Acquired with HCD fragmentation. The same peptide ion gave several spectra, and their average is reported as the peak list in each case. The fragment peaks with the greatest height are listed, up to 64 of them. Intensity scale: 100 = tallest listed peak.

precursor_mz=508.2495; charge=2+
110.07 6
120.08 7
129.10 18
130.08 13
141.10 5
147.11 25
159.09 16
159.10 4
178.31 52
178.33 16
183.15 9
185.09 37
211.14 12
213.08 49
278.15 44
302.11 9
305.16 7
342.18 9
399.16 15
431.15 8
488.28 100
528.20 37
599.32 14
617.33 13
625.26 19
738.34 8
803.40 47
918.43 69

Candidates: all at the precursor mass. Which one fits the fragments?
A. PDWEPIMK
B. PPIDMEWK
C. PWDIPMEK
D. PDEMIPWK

The answer is A.

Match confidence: 99%
Identified fragments:
129.10,y1-H2O
130.08,y1-NH3
147.11,y1
159.09,immonium W
183.15,PI-CO internal
185.09,a2
211.14,PI internal
213.08,b2
278.15,y2
302.11,DW internal
342.18,PIM internal
399.16,b3
431.15,DWE internal
488.28,y4
528.20,b4
599.32,y5-H2O
617.33,y5
625.26,b5
738.34,b6
803.40,y6
918.43,y7